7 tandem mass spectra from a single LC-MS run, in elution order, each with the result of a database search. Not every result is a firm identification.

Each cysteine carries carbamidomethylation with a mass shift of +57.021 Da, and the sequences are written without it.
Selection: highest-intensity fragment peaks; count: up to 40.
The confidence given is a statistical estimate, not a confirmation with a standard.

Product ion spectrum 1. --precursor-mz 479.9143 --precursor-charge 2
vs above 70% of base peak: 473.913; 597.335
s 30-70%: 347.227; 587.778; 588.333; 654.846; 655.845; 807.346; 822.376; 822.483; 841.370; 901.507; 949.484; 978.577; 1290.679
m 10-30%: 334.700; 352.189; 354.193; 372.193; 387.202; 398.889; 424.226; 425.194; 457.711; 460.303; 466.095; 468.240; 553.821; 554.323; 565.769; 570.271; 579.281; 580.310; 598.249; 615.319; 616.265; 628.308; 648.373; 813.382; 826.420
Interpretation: unidentified

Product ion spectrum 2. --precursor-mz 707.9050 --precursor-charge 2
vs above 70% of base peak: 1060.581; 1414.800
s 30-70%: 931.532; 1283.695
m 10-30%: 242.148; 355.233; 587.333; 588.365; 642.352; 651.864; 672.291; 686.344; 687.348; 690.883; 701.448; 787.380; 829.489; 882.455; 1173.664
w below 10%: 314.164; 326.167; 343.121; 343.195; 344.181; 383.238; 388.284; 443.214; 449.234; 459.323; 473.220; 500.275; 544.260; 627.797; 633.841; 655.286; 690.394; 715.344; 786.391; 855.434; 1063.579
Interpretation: unassigned

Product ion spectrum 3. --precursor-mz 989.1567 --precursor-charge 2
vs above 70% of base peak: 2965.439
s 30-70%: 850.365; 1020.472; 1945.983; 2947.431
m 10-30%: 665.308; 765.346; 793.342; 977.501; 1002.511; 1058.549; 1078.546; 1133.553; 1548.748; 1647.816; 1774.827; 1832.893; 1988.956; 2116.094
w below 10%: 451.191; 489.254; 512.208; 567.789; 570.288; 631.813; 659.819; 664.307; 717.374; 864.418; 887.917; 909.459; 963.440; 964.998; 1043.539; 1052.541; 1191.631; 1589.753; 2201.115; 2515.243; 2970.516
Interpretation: unassigned

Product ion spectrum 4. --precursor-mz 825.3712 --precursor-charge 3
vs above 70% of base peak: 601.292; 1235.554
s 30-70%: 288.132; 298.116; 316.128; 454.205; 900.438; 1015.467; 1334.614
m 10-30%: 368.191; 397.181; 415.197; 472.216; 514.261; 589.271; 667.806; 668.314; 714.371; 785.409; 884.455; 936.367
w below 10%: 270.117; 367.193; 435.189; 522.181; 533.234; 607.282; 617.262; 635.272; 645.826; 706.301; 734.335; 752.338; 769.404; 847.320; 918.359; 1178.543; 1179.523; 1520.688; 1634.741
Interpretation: no reliable match
A peptide near this m/z would explain some peaks: EWVGYDDAISFGYK, charge 2, m/z 825.37; its peaks: 316.128 is b2, 415.197 is b3, 472.216 is b4, 936.367 is b8, 1015.467 is y9, 1178.543 is y10, 1235.554 is y11

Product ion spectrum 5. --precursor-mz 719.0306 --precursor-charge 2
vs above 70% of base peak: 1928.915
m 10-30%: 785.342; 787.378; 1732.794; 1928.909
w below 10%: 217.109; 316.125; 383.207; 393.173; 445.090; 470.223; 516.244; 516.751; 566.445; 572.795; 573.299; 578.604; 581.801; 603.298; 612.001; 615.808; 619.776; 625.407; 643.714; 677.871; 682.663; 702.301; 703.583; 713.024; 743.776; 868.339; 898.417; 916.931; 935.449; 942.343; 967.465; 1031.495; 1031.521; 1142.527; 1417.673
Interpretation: unidentified

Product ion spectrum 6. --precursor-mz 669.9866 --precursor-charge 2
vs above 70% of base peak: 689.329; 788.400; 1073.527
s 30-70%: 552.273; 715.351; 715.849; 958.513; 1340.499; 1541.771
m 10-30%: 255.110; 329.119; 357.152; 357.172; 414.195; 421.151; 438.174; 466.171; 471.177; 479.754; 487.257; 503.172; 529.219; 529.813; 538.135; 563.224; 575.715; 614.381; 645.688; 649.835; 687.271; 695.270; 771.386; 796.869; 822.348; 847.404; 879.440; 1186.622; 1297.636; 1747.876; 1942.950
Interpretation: unknown

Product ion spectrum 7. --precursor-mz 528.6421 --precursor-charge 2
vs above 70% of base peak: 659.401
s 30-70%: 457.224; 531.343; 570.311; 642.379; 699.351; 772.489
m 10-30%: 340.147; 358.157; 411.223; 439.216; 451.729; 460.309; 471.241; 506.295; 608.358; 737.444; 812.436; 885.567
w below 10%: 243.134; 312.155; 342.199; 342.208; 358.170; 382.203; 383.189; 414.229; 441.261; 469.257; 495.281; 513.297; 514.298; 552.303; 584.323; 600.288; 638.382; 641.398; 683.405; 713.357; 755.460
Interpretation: unidentified

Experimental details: The sample was obtained from Bos taurus. Digestion: trypsin. Run on timsTOF Pro.